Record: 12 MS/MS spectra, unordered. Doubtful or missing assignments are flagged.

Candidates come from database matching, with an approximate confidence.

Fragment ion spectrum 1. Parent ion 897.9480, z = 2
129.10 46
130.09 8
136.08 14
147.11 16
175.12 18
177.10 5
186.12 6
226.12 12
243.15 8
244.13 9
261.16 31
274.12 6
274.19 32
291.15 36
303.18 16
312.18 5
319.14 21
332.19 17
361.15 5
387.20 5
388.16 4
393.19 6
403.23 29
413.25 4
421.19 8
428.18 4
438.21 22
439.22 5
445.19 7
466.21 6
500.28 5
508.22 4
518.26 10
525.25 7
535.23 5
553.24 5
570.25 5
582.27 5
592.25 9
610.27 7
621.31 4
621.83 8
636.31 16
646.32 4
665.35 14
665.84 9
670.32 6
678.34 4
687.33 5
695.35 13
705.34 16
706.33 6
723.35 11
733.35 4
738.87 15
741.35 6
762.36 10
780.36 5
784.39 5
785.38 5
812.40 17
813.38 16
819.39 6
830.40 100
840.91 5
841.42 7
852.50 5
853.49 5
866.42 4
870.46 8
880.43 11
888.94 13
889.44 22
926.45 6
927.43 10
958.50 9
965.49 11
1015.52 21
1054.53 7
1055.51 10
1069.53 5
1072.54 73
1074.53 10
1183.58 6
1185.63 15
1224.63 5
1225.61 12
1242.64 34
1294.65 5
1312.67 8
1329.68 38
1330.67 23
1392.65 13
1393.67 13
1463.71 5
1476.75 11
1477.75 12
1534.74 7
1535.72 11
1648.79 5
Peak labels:
ion	m/z
y1 +K	147.11
y2 +N	261.16
y3 +A	332.19
y4 +A	403.23
y5 +D	518.26
y6 +Q	646.32
y7 +S	733.35
y8 +P	830.40
y9 +K	958.50
y10 +G	1015.52
y11 +G	1072.54
y12 +L	1185.63
y13 +G	1242.64
y13++	621.83
y14 +S	1329.68
y14++	665.35
y15 +F	1476.75
y15++	738.87
y16++ +F	812.40
y17++ +G	840.91
b4	319.14
b5 +F	466.21
b6 +S	553.24
b7 +G	610.27
b8 +L	723.35
b9 +G	780.36
b11 +GK	965.49
b15	1392.65
b16 +A	1463.71
b17 +A	1534.74
b18 +N	1648.79
y1-H2O	129.10
y1-NH3	130.09
y2-H2O	243.15
y2-NH3	244.13
y8-NH3	813.38
y11-H2O	1054.53
y11-NH3	1055.51
y13-H2O	1224.63
y13-NH3	1225.61
y14-NH3	1312.67
b6-H2O	535.23
b7-H2O	592.25
b8-H2O	705.34
b9-H2O	762.36
b10-H2O	819.39
a4	291.15
a5	438.21
a6	525.25
a7	582.27
a8	695.35
parent-H2O++	888.94
parent-NH3++	889.44
internal-GK	186.12
internal-PSQD	428.18
internal-PSQDAA	570.25
y17++ 13C	841.42
y15 13C	1477.75
First choice: GGGFFSGLGGKPSQDAANK
Probability correct: 0.99
Bonds covered: 17 of 18; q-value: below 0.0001

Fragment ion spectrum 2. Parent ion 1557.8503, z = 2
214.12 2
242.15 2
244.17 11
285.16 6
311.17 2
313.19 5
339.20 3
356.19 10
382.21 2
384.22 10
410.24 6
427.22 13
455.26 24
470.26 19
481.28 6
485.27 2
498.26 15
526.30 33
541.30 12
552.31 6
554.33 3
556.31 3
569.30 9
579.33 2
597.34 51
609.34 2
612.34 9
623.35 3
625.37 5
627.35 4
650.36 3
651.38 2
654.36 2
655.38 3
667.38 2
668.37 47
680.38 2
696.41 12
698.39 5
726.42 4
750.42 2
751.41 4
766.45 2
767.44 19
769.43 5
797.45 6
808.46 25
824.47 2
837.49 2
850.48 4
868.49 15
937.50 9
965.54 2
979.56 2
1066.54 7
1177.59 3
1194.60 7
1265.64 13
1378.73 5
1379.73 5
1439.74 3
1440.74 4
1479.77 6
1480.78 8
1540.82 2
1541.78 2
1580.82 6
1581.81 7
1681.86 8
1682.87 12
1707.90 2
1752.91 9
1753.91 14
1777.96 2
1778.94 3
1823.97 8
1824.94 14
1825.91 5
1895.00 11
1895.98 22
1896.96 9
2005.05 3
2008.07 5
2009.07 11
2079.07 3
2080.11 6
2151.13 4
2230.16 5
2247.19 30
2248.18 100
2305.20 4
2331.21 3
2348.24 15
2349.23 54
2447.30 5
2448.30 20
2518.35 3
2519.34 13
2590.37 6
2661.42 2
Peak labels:
ion	m/z
y2 +PK	244.17
y4 +PE	470.26
y5 +A	541.30
y6 +A	612.34
y8 +PV	808.46
y9 +E	937.50
y10 +E	1066.54
y11 +Q	1194.60
y12 +A	1265.64
y13 +L	1378.73
y14 +T	1479.77
y15 +T	1580.82
y16 +T	1681.86
y17 +A	1752.91
y20 +IAA	2008.07
y23 +PAA	2247.19
y24 +T	2348.24
y25 +V	2447.30
y26 +A	2518.35
b3 +AVA	242.15
b4 +A	313.19
b5 +A	384.22
b6 +A	455.26
b7 +A	526.30
b8 +A	597.34
b9 +A	668.37
b10 +V	767.44
b11 +T	868.49
b12 +P	965.54
y11-NH3	1177.59
y23-NH3	2230.16
y24-NH3	2331.21
b8-H2O	579.33
b9-H2O	650.36
b11-H2O	850.48
internal-AAA	214.12
internal-AAAA	285.16
internal-PVAA	339.20
y13 13C	1379.73
y14 13C	1480.78
y15 13C	1581.81
y16 13C	1682.87
y17 13C	1753.91
y20 13C	2009.07
First choice: AVAAAAAAAVTPAAIAAATTTLAQEEPVAAPEPK
Probability correct: 0.99
Bonds covered: 25 of 33; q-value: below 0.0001

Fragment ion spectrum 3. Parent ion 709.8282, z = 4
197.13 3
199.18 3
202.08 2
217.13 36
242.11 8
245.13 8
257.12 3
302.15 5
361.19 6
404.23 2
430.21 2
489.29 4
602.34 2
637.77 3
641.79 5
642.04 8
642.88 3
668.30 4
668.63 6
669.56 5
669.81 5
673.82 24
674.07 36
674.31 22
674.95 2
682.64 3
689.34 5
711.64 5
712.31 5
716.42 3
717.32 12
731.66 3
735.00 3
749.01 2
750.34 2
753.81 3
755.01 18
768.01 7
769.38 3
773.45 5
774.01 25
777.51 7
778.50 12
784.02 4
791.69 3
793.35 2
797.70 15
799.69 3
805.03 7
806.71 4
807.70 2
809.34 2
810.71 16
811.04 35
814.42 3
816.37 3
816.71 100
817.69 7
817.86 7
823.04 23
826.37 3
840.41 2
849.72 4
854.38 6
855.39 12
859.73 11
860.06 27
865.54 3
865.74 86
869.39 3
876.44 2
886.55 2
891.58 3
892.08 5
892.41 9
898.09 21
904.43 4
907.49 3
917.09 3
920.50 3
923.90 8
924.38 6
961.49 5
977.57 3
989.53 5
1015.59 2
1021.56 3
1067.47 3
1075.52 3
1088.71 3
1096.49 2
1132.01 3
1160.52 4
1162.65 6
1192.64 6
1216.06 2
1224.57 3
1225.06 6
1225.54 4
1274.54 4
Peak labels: -
First choice: unknown

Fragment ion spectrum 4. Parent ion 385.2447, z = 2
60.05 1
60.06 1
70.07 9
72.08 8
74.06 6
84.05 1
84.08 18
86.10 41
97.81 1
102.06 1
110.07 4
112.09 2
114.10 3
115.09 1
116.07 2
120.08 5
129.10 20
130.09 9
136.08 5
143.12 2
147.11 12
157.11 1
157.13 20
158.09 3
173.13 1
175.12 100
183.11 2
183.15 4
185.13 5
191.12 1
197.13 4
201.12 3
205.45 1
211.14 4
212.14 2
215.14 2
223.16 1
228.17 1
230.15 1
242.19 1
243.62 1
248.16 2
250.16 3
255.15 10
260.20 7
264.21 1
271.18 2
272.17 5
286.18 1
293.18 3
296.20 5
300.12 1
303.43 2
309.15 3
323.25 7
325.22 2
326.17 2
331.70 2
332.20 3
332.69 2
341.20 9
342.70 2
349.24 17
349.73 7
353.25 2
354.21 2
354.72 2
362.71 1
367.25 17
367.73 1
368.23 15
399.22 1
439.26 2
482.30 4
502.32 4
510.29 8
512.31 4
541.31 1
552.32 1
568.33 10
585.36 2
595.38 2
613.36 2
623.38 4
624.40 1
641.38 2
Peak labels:
ion	m/z
y1 +K	147.11
b2 +PI	211.14
b3 +D	326.17
b4 +L	439.26
b6 +LA	623.38
y1-H2O	129.10
y1-NH3	130.09
y2-NH3	201.12
a2	183.15
a6	595.38
imm P	70.07
imm K-NH3	84.08
imm L/I	86.10
First choice: PIDLLAK
Probability correct: 0.45
Other candidates: LPDLALK (0.05)

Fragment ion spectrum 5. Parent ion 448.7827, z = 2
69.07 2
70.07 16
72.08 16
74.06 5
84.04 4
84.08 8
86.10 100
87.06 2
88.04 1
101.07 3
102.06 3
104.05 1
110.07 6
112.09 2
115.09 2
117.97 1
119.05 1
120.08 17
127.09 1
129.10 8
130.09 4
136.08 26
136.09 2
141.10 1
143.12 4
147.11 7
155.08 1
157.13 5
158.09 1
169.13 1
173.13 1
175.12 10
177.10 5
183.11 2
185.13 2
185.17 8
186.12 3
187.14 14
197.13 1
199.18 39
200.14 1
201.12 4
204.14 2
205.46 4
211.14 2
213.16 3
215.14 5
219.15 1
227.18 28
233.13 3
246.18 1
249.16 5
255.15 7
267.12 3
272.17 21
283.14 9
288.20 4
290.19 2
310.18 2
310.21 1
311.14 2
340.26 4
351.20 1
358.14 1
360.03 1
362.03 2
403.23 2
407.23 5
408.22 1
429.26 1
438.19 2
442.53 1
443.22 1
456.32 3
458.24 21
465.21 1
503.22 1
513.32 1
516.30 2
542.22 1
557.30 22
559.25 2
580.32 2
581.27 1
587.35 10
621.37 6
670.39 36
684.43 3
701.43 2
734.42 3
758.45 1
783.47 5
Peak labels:
ion	m/z
y1 +R	175.12
y2 +P	272.17
y4 +GE	458.24
y5 +V	557.30
y6 +L	670.39
y7 +L	783.47
b2 +IL	227.18
b3 +L	340.26
y1-NH3	158.09
y2-NH3	255.15
a2	199.18
internal-LV-CO	185.17
internal-LV	213.16
imm P	70.07
imm V	72.08
imm E-H2O	84.04
imm L/I	86.10
imm E	102.06
imm R-NH3	112.09
First choice: ILLVGEPR
Probability correct: 0.85
Bonds covered: 6 of 7; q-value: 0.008

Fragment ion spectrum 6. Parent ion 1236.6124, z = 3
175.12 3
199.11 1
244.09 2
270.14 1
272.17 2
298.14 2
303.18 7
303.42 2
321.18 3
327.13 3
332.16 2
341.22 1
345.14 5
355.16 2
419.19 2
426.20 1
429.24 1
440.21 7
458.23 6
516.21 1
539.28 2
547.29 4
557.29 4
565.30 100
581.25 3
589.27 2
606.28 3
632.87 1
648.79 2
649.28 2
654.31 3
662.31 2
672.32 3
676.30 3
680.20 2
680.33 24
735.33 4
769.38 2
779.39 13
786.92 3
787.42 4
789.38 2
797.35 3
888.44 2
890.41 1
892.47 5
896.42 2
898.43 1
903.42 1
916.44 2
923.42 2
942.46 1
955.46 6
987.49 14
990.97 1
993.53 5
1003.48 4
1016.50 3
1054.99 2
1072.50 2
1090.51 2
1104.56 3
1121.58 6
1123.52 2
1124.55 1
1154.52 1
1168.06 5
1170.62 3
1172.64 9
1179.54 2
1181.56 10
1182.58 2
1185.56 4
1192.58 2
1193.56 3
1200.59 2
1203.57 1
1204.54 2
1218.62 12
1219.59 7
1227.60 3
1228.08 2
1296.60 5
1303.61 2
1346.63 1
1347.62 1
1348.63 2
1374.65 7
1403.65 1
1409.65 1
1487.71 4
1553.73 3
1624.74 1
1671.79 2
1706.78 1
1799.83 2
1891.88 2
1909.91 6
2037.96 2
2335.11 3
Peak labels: -
First choice: unidentified

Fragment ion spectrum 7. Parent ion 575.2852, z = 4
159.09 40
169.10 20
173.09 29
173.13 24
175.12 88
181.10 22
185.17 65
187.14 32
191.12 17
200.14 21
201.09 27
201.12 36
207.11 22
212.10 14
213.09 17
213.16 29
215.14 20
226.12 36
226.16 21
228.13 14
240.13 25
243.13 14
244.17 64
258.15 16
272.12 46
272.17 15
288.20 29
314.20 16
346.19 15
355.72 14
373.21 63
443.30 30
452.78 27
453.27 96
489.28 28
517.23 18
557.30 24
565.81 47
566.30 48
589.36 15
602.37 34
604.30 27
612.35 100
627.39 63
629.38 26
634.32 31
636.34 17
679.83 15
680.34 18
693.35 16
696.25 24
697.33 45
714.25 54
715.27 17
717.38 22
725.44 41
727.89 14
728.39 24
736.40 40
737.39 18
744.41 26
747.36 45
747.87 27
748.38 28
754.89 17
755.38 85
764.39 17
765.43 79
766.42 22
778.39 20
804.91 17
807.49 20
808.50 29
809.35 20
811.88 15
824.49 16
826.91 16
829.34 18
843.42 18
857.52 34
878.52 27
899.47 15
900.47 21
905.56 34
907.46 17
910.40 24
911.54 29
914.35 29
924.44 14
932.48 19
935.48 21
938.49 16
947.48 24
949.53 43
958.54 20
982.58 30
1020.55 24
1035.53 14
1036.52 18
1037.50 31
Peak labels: -
First choice: unassigned

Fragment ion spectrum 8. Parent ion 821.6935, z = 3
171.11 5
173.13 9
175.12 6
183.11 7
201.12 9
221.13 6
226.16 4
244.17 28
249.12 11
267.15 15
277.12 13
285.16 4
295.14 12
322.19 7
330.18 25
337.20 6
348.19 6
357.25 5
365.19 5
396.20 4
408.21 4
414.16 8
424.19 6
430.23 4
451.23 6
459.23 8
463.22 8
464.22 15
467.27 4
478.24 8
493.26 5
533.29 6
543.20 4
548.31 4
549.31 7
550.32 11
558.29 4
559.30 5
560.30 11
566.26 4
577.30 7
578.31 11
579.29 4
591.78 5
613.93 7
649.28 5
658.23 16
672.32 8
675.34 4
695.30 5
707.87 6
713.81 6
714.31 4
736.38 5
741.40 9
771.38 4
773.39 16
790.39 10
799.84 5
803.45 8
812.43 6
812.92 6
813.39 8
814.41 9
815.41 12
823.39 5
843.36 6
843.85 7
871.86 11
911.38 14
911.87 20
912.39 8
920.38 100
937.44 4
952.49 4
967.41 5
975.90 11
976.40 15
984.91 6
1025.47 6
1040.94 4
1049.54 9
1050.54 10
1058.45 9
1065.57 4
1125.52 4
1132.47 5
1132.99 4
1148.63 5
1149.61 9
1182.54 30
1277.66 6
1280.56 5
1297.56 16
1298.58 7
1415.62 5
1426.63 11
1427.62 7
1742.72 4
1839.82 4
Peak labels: -
First choice: none found

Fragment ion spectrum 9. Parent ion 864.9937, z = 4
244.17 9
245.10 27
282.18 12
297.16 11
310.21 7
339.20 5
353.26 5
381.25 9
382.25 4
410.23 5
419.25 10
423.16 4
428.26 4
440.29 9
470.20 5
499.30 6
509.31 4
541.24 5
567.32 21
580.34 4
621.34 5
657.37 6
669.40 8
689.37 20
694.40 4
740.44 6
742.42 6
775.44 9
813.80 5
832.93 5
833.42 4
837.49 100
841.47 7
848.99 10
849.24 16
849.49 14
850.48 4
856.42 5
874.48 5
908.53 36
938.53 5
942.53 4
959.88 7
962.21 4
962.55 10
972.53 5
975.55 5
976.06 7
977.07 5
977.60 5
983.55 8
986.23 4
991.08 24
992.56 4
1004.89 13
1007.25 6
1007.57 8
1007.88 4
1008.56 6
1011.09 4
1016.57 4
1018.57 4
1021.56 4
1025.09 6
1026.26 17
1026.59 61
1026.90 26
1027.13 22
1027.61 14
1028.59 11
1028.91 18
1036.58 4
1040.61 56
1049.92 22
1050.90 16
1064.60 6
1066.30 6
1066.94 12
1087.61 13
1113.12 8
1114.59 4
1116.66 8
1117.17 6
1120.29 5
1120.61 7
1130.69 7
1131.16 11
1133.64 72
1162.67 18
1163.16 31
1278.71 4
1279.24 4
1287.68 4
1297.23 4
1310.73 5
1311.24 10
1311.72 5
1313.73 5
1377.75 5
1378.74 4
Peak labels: -
First choice: no confident match

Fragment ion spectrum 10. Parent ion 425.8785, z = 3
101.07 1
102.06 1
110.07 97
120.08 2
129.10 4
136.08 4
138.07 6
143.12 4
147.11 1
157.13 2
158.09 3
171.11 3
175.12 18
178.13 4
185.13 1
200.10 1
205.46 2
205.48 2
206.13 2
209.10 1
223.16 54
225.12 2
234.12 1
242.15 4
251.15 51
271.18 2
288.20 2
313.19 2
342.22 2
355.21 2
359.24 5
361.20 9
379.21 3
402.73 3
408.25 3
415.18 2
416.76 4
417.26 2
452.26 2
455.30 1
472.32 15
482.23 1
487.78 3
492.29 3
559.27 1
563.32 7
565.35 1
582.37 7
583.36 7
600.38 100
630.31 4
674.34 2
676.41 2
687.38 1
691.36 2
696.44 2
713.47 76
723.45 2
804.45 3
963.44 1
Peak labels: -
First choice: no confident match

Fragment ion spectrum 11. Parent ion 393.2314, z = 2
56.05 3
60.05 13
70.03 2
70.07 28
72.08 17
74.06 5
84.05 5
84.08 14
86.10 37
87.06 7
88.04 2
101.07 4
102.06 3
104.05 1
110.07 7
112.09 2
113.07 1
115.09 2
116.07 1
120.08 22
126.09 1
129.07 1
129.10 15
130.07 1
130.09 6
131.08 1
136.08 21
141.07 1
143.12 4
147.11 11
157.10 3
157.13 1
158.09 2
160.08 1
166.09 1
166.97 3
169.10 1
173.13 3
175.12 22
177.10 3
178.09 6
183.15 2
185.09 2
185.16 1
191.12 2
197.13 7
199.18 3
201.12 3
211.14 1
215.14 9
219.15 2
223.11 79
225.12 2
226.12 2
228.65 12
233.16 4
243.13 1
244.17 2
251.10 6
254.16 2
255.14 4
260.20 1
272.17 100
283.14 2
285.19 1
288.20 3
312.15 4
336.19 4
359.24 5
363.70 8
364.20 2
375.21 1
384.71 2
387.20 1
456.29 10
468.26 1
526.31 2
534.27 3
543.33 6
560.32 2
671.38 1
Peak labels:
ion	m/z
y1 +R	175.12
y2 +L	288.20
y3 +A	359.24
y4 +P	456.29
y4++	228.65
y5 +S	543.33
b2 +EL	243.13
y1-NH3	158.09
b2-H2O	225.12
b3-H2O	312.15
a1	102.06
a2	215.14
parent-NH3++	384.71
imm S	60.05
imm P	70.07
imm E-H2O	84.05
imm L/I	86.10
imm R-NH3	112.09
First choice: ELSPALR
Probability correct: 0.80

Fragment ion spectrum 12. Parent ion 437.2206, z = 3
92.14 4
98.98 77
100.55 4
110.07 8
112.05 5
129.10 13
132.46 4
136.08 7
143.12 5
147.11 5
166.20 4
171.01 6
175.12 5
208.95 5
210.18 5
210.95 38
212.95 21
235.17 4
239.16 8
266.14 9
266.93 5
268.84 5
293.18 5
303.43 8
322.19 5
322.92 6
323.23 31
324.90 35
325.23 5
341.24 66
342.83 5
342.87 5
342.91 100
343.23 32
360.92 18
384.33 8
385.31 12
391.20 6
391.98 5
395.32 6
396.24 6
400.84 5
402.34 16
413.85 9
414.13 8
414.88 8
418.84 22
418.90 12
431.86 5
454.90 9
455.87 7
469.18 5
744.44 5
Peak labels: -
First choice: no reliable match

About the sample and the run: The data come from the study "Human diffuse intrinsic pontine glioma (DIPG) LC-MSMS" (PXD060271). The sample was taken from Homo sapiens. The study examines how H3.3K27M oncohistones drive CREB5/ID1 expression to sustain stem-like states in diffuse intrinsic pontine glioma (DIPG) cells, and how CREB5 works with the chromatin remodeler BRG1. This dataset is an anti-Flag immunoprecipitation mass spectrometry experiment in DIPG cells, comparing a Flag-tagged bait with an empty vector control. Cleavage enzyme: trypsin. Instrument and fragmentation method: Q Exactive HF, HCD.